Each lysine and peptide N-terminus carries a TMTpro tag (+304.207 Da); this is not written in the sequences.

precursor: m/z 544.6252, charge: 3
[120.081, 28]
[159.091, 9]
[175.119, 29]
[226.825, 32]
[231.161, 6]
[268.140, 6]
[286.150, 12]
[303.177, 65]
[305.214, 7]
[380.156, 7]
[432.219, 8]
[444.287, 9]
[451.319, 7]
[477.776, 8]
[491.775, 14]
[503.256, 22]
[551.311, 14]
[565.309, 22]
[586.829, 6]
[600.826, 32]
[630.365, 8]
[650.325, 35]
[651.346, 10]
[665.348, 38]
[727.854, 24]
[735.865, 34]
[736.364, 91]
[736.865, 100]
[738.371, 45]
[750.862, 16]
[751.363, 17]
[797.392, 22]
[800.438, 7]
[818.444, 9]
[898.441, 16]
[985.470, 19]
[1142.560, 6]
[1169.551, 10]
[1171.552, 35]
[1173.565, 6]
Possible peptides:
#1 RWSTFFAEQR: secure
Mods: only the fixed ones
Chemical formula: C69[13C]7H111N19[15N]2O19
Calculated monoisotopic mass: 1630.8541 Da
Precursor mass error: -0.2 ppm
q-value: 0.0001
Assigned peaks:
| m/z | ion |
|---|---|
| 120.081 | immonium F |
| 159.091 | immonium W |
| 175.119 | y(1) |
| 231.161 | b(1)^2 |
| 286.150 | y(2)-NH3 |
| 303.177 | y(2) |
| 305.214 | tag ion |
| 432.219 | y(3) |
| 491.775 | b(5)^2 |
| 503.256 | y(4) |
| 565.309 | b(6)^2 |
| 600.826 | b(7)^2 |
| 630.365 | b(2)-NH3 |
| 650.325 | y(5) |
| 665.348 | b(8)^2 |
| 797.392 | y(6) |
| 818.444 | b(4)-NH3 |
| 898.441 | y(7) |
| 985.470 | y(8) |
| 1171.552 | y(9) |

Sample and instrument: Enzyme used for proteolysis: trypsin. MS used: Orbitrap Fusion Lumos.